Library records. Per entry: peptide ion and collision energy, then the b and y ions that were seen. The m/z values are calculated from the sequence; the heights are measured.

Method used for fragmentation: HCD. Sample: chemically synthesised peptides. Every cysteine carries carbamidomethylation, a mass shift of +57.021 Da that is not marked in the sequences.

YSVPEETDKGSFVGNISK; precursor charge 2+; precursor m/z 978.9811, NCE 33
BEGIN PEAKS
> {147.113, 8} (y1)
> {234.145, 22} (y2)
> {251.103, 20} (b2)
> {347.229, 6} (y3)
> {461.272, 4} (y4)
> {518.293, 19} (y5)
> {617.362, 8} (y6)
> {691.352, 9} (y13(2+))
> {755.873, 5} (y14(2+))
> {764.430, 5} (y7)
> {804.399, 100} (y15(2+))
> {851.462, 5} (y8)
> {853.933, 8} (y16(2+))
> {897.449, 4} (y17(2+))
> {908.484, 25} (y9)
> {1036.579, 17} (y10)
> {1151.605, 10} (y11)
> {1252.653, 13} (y12)
> {1381.696, 9} (y13)
> {1510.738, 5} (y14)
> {1607.791, 34} (y15)
END PEAKS

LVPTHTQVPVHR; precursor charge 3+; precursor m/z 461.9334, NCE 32
BEGIN PEAKS
> {175.119, 100} (y1)
> {213.160, 28} (b2)
> {254.653, 14} (y4(2+))
> {487.270, 50} (y8(2+))
> {508.299, 77} (y4)
> {586.320, 66} (y10(2+))
> {735.426, 19} (y6)
> {836.474, 37} (y7)
END PEAKS

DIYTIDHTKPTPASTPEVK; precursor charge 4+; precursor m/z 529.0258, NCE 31
BEGIN PEAKS
> {147.113, 25} (y1)
> {229.118, 45} (b2)
> {236.642, 12} (y4(2+))
> {246.181, 60} (y2)
> {287.166, 2} (y5(2+))
> {375.224, 2} (y3)
> {392.182, 3} (b3)
> {414.727, 75} (y8(2+))
> {464.921, 4} (y13(3+))
> {465.251, 5} (y9(2+))
> {472.277, 61} (y4)
> {493.229, 7} (b4)
> {503.263, 5} (y14(3+))
> {513.777, 6} (y10(2+))
> {514.260, 8} (b14(3+))
> {540.958, 14} (y15(3+))
> {573.324, 10} (y5)
> {574.640, 30} (y16(3+))
> {628.348, 4} (y12(2+))
> {628.995, 100} (y17(3+))
> {643.325, 7} (b11(2+))
> {660.356, 42} (y6)
> {696.878, 17} (y13(2+))
> {721.340, 2} (b6)
> {727.370, 1} (b13(2+))
> {731.393, 21} (y7)
> {754.391, 25} (y14(2+))
> {770.886, 2} (b14(2+))
> {810.933, 26} (y15(2+))
> {821.410, 9} (b15(2+))
> {828.446, 64} (y8)
> {861.457, 14} (y16(2+))
> {869.936, 2} (b16(2+))
> {929.494, 5} (y9)
> {1026.547, 19} (y10)
> {1154.642, 2} (y11)
> {1255.689, 2} (y12)
END PEAKS

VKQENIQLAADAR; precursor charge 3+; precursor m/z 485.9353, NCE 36
BEGIN PEAKS
> {175.119, 12} (y1)
> {216.614, 1} (y4(2+))
> {228.171, 4} (b2)
> {243.140, 1} (b4(2+))
> {246.156, 100} (y2)
> {252.132, 1} (y5(2+))
> {300.161, 4} (b5(2+))
> {356.229, 4} (b3)
> {356.703, 3} (b6(2+))
> {361.183, 11} (y3)
> {420.732, 1} (b7(2+))
> {432.220, 20} (y4)
> {485.272, 3} (b4)
> {503.257, 48} (y5)
> {599.315, 18} (b5)
> {616.341, 47} (y6)
> {712.399, 8} (b6)
> {744.400, 10} (y7)
> {840.457, 3} (b7)
> {857.484, 1} (y8)
> {971.527, 1} (y9)
END PEAKS

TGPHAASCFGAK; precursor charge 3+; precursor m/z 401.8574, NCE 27
BEGIN PEAKS
> {147.113, 36} (y1)
> {159.076, 33} (b2)
> {197.098, 5} (b4(2+))
> {211.624, 4} (y4(2+))
> {218.150, 14} (y2)
> {275.171, 46} (y3)
> {291.639, 6} (y5(2+))
> {311.651, 6} (b7(2+))
> {335.155, 7} (y6(2+))
> {393.188, 12} (b4)
> {422.240, 66} (y4)
> {464.225, 11} (b5)
> {474.721, 87} (y9(2+))
> {523.248, 60} (y10(2+))
> {535.262, 15} (b6)
> {551.759, 100} (y11(2+))
> {582.270, 25} (y5)
> {622.294, 20} (b7)
> {669.302, 28} (y6)
> {740.340, 26} (y7)
> {782.325, 12} (b8)
> {811.377, 47} (y8)
> {948.436, 8} (y9)
END PEAKS

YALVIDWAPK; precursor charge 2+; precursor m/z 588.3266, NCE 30
BEGIN PEAKS
> {147.113, 14} (y1)
> {235.108, 100} (b2)
> {244.166, 37} (y2)
> {315.203, 11} (y3)
> {348.192, 61} (b3)
> {447.260, 14} (b4)
> {471.276, 6} (y8(2+))
> {501.282, 19} (y4)
> {506.795, 2} (y9(2+))
> {616.309, 24} (y5)
> {675.371, 7} (b6)
> {729.393, 88} (y6)
> {828.461, 59} (y7)
> {932.488, 3} (b8)
> {941.545, 55} (y8)
> {1012.583, 17} (y9)
END PEAKS

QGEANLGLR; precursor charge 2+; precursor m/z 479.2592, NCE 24
BEGIN PEAKS
> {175.119, 18} (y1)
> {186.087, 12} (b2)
> {286.679, 1} (y5(2+))
> {288.203, 16} (y2)
> {315.130, 12} (b3)
> {322.198, 3} (y6(2+))
> {345.224, 100} (y3)
> {386.167, 1} (b4)
> {386.719, 1} (y7(2+))
> {458.309, 60} (y4)
> {572.352, 55} (y5)
> {643.389, 45} (y6)
> {772.431, 21} (y7)
> {829.453, 24} (y8)
END PEAKS

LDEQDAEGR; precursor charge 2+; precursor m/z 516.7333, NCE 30
BEGIN PEAKS
> {175.119, 56} (y1)
> {229.118, 85} (b2)
> {232.140, 46} (y2)
> {358.161, 25} (b3)
> {361.183, 18} (y3)
> {432.220, 66} (y4)
> {547.247, 100} (y5)
> {675.306, 69} (y6)
> {804.348, 70} (y7)
> {919.375, 89} (y8)
END PEAKS

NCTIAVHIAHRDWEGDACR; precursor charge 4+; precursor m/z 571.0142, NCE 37
BEGIN PEAKS
> {175.119, 16} (y1)
> {275.081, 12} (b2)
> {335.150, 3} (y2)
> {406.187, 41} (y3)
> {434.520, 2} (y10(3+))
> {495.893, 2} (y12(3+))
> {521.214, 3} (y4)
> {541.580, 49} (y13(3+))
> {574.602, 9} (y14(3+))
> {578.235, 18} (y5)
> {582.746, 3} (y9(2+))
> {598.281, 31} (y15(3+))
> {635.976, 14} (y16(3+))
> {651.276, 32} (y10(2+))
> {686.794, 100} (y11(2+))
> {707.278, 4} (y6)
> {743.336, 82} (y12(2+))
> {796.377, 2} (b7)
> {811.866, 53} (y13(2+))
> {852.407, 3} (b14(2+))
> {861.400, 20} (y14(2+))
> {893.357, 16} (y7)
> {896.918, 30} (y15(2+))
> {953.460, 5} (y16(2+))
> {1008.384, 6} (y8)
END PEAKS

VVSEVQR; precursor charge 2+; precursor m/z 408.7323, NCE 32
BEGIN PEAKS
> {175.119, 16} (y1)
> {199.144, 10} (b2)
> {286.176, 1} (b3)
> {303.178, 2} (y2)
> {402.246, 13} (y3)
> {531.289, 6} (y4)
> {618.321, 100} (y5)
> {717.389, 16} (y6)
END PEAKS

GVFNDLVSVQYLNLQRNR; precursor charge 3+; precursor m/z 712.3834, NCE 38
BEGIN PEAKS
> {157.097, 14} (b2)
> {175.119, 29} (y1)
> {289.162, 10} (y2)
> {304.166, 3} (b3)
> {457.270, 4} (y7(2+))
> {533.235, 2} (b5)
> {538.802, 10} (y8(2+))
> {573.322, 6} (y4)
> {602.831, 16} (y9(2+))
> {652.365, 17} (y10(2+))
> {686.406, 3} (y5)
> {695.881, 97} (y11(2+))
> {745.415, 100} (y12(2+))
> {800.449, 8} (y6)
> {801.957, 71} (y13(2+))
> {859.471, 56} (y14(2+))
> {913.533, 7} (y7)
> {916.492, 51} (y15(2+))
> {990.026, 38} (y16(2+))
> {1076.596, 6} (y8)
> {1204.655, 5} (y9)
> {1390.755, 5} (y11)
END PEAKS

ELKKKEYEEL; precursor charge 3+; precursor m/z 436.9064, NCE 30
BEGIN PEAKS
> {132.102, 100} (y1)
> {243.134, 28} (b2)
> {371.229, 17} (b3)
> {524.787, 16} (b8(2+))
> {589.309, 27} (b9(2+))
END PEAKS

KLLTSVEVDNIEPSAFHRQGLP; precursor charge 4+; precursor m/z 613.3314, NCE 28
BEGIN PEAKS
> {116.071, 17} (y1)
> {242.186, 3} (b2)
> {355.270, 9} (b3)
> {370.533, 3} (y10(3+))
> {386.234, 4} (b7(2+))
> {414.235, 4} (y4)
> {456.318, 5} (b4)
> {463.254, 3} (y8(2+))
> {493.282, 3} (b9(2+))
> {506.770, 5} (y9(2+))
> {543.350, 15} (b5)
> {550.303, 6} (b10(2+))
> {555.296, 100} (y10(2+))
> {570.336, 5} (y5)
> {619.817, 42} (y11(2+))
> {642.419, 30} (b6)
> {676.359, 25} (y12(2+))
> {707.395, 10} (y6)
> {733.381, 31} (y13(2+))
> {771.461, 53} (b7)
> {790.894, 32} (y14(2+))
> {840.429, 16} (y15(2+))
> {854.463, 6} (y7)
> {870.529, 10} (b8)
> {904.950, 4} (y16(2+))
> {985.556, 11} (b9)
> {1099.599, 14} (b10)
> {1109.585, 15} (y10)
> {1111.582, 3} (b20(2+))
END PEAKS